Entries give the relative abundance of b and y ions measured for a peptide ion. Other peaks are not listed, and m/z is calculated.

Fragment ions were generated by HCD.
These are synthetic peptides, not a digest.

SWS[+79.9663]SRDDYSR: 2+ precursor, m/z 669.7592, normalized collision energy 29
pic 175.119 intensité 28 <y(1)>
pic 262.151 intensité 5 <y(2)>
pic 274.119 intensité 11 <b(2)>
pic 406.188 intensité 9 <y(6) 2+>
pic 425.214 intensité 100 <y(3)>
pic 449.704 intensité 89 <y(7) 2+>
pic 533.203 intensité 24 <y(8) 2+>
pic 540.241 intensité 30 <y(4)>
pic 655.268 intensité 7 <y(5)>
pic 914.304 intensité 7 <b(7)>

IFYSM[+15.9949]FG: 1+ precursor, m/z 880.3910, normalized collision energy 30
pic 223.108 intensité 25 <y(2)>
pic 261.160 intensité 100 <b(2)>
pic 370.143 intensité 43 <y(3)>
pic 424.223 intensité 26 <b(3)>
pic 457.175 intensité 19 <y(4)>
pic 511.255 intensité 21 <b(4)>
pic 658.291 intensité 8 <b(5)>

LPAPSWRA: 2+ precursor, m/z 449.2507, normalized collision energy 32
pic 211.144 intensité 14 <b(2)>
pic 282.181 intensité 3 <b(3)>
pic 308.664 intensité 37 <y(5) 2+>
pic 344.182 intensité 3 <y(6) 2+>
pic 392.709 intensité 10 <y(7) 2+>
pic 432.235 intensité 3 <y(3)>
pic 519.267 intensité 11 <y(4)>
pic 616.320 intensité 100 <y(5)>
pic 687.357 intensité 42 <y(6)>
pic 784.410 intensité 23 <y(7)>

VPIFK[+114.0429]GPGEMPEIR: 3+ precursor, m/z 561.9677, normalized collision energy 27
pic 175.119 intensité 4 <y(1)>
pic 197.128 intensité 14 <b(2)>
pic 257.653 intensité 27 <y(4) 2+>
pic 288.203 intensité 16 <y(2)>
pic 310.213 intensité 6 <b(3)>
pic 323.173 intensité 8 <y(5) 2+>
pic 350.213 intensité 1 <b(5) 2+>
pic 378.724 intensité 1 <b(6) 2+>
pic 417.246 intensité 5 <y(3)>
pic 427.250 intensité 3 <b(7) 2+>
pic 455.761 intensité 2 <b(8) 2+>
pic 457.281 intensité 4 <b(4)>
pic 464.731 intensité 11 <y(8) 2+>
pic 493.242 intensité 7 <y(9) 2+>
pic 514.298 intensité 100 <y(4)>
pic 520.282 intensité 11 <b(9) 2+>
pic 585.802 intensité 12 <b(10) 2+>
pic 614.311 intensité 14 <y(10) 2+>
pic 645.339 intensité 24 <y(5)>
pic 687.845 intensité 30 <y(11) 2+>
pic 699.419 intensité 5 <b(5)>
pic 744.387 intensité 20 <y(12) 2+>
pic 774.381 intensité 9 <y(6)>
pic 792.914 intensité 32 <y(13) 2+>
pic 831.403 intensité 13 <y(7)>
pic 910.515 intensité 2 <b(8)>
pic 928.456 intensité 9 <y(8)>
pic 985.477 intensité 18 <y(9)>
pic 1039.557 intensité 7 <b(9)>
pic 1170.598 intensité 5 <b(10)>
pic 1227.615 intensité 1 <y(10)>

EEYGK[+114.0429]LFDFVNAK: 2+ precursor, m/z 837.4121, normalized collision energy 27
pic 147.113 intensité 9 <y(1)>
pic 218.150 intensité 13 <y(2)>
pic 259.092 intensité 29 <b(2)>
pic 332.193 intensité 32 <y(3)>
pic 422.156 intensité 4 <b(3)>
pic 431.261 intensité 16 <y(4)>
pic 479.177 intensité 2 <b(4)>
pic 578.330 intensité 28 <y(5)>
pic 598.327 intensité 17 <y(9) 2+>
pic 626.838 intensité 19 <y(10) 2+>
pic 693.357 intensité 39 <y(6)>
pic 708.370 intensité 65 <y(11) 2+>
pic 721.315 intensité 18 <b(5)>
pic 772.891 intensité 3 <y(12) 2+>
pic 834.399 intensité 11 <b(6)>
pic 840.425 intensité 78 <y(7)>
pic 953.509 intensité 100 <y(8)>
pic 981.468 intensité 6 <b(7)>
pic 1096.495 intensité 5 <b(8)>
pic 1195.647 intensité 14 <y(9)>
pic 1243.563 intensité 4 <b(9)>
pic 1252.668 intensité 34 <y(10)>
pic 1342.631 intensité 5 <b(10)>
pic 1415.732 intensité 10 <y(11)>

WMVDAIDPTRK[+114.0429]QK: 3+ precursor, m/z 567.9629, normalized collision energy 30
pic 147.113 intensité 4 <y(1)>
pic 318.127 intensité 15 <b(2)>
pic 417.195 intensité 3 <b(3)>
pic 436.259 intensité 45 <y(6) 2+>
pic 493.773 intensité 8 <y(7) 2+>
pic 517.309 intensité 1 <y(3)>
pic 550.315 intensité 14 <y(8) 2+>
pic 585.833 intensité 26 <y(9) 2+>
pic 643.347 intensité 48 <y(10) 2+>
pic 692.881 intensité 100 <y(11) 2+>
pic 714.359 intensité 2 <b(11) 2+>
pic 758.401 intensité 46 <y(12) 2+>
pic 778.388 intensité 1 <b(12) 2+>
pic 871.511 intensité 19 <y(6)>
pic 986.538 intensité 10 <y(7)>
pic 1099.622 intensité 2 <y(8)>
pic 1285.686 intensité 1 <y(10)>

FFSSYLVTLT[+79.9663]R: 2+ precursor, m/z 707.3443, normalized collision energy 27
pic 175.119 intensité 10 <y(1)>
pic 295.144 intensité 52 <b(2)>
pic 382.176 intensité 14 <b(3)>
pic 570.265 intensité 45 <y(4)>
pic 669.333 intensité 39 <y(5)>
pic 782.417 intensité 42 <y(6)>
pic 945.472 intensité 24 <b(8)>
pic 1032.513 intensité 30 <y(8)>
pic 1119.545 intensité 100 <y(9)>

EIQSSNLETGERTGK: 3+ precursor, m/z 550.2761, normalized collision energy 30
pic 147.113 intensité 3 <y(1)>
pic 204.134 intensité 2 <y(2)>
pic 243.134 intensité 10 <b(2)>
pic 305.182 intensité 2 <y(3)>
pic 324.177 intensité 2 <y(6) 2+>
pic 371.193 intensité 2 <b(3)>
pic 374.701 intensité 11 <y(7) 2+>
pic 439.222 intensité 8 <y(8) 2+>
pic 458.225 intensité 3 <b(4)>
pic 461.283 intensité 4 <y(4)>
pic 495.764 intensité 12 <y(9) 2+>
pic 552.786 intensité 16 <y(10) 2+>
pic 590.326 intensité 2 <y(5)>
pic 596.302 intensité 28 <y(11) 2+>
pic 639.818 intensité 100 <y(12) 2+>
pic 647.347 intensité 17 <y(6)>
pic 703.847 intensité 40 <y(13) 2+>
pic 748.395 intensité 33 <y(7)>
pic 877.437 intensité 27 <y(8)>
pic 990.521 intensité 7 <y(9)>
pic 1104.564 intensité 3 <y(10)>
pic 1191.596 intensité 2 <y(11)>

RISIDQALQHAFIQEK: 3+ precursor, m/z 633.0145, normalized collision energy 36
pic 147.113 intensité 37 <y(1)>
pic 259.153 intensité 2 <y(4) 2+>
pic 270.192 intensité 2 <b(2)>
pic 276.155 intensité 21 <y(2)>
pic 293.171 intensité 9 <b(5) 2+>
pic 357.201 intensité 6 <b(6) 2+>
pic 392.719 intensité 14 <b(7) 2+>
pic 404.214 intensité 18 <y(3)>
pic 436.735 intensité 22 <y(7) 2+>
pic 449.261 intensité 6 <b(8) 2+>
pic 470.309 intensité 14 <b(4)>
pic 517.298 intensité 18 <y(4)>
pic 581.820 intensité 71 <b(10) 2+>
pic 585.336 intensité 93 <b(5)>
pic 617.339 intensité 100 <b(11) 2+>
pic 664.366 intensité 32 <y(5)>
pic 690.873 intensité 69 <b(12) 2+>
pic 713.394 intensité 64 <b(6)>
pic 735.404 intensité 50 <y(6)>
pic 747.415 intensité 15 <b(13) 2+>
pic 784.431 intensité 92 <b(7)>
pic 811.444 intensité 3 <b(14) 2+>
pic 872.462 intensité 43 <y(7)>
pic 897.515 intensité 51 <b(8)>
pic 1000.521 intensité 9 <y(8)>
pic 1025.574 intensité 89 <b(9)>
pic 1113.605 intensité 5 <y(9)>
pic 1162.633 intensité 3 <b(10)>

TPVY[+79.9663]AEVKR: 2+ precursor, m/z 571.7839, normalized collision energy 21
pic 175.119 intensité 16 <y(1)>
pic 199.108 intensité 12 <b(2)>
pic 298.176 intensité 13 <b(3)>
pic 303.214 intensité 9 <y(2)>
pic 402.282 intensité 8 <y(3)>
pic 423.199 intensité 1 <y(6) 2+>
pic 472.734 intensité 46 <y(7) 2+>
pic 521.260 intensité 100 <y(8) 2+>
pic 531.325 intensité 7 <y(4)>
pic 541.206 intensité 10 <b(4)>
pic 602.362 intensité 16 <y(5)>
pic 612.243 intensité 6 <b(5)>
pic 741.286 intensité 7 <b(6)>
pic 840.354 intensité 10 <b(7)>
pic 845.392 intensité 27 <y(6)>
pic 944.460 intensité 23 <y(7)>
pic 968.449 intensité 7 <b(8)>
pic 1041.513 intensité 3 <y(8)>

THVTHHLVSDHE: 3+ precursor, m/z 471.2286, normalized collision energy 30
pic 239.114 intensité 100 <b(2)>
pic 285.119 intensité 16 <y(2)>
pic 338.182 intensité 48 <b(3)>
pic 357.178 intensité 31 <b(6) 2+>
pic 413.720 intensité 21 <b(7) 2+>
pic 418.698 intensité 62 <y(7) 2+>
pic 537.752 intensité 28 <y(9) 2+>
pic 564.283 intensité 42 <b(10) 2+>
pic 576.289 intensité 27 <b(5)>
pic 586.247 intensité 57 <y(5)>
pic 587.286 intensité 71 <y(10) 2+>
pic 699.331 intensité 41 <y(6)>
pic 836.390 intensité 18 <y(7)>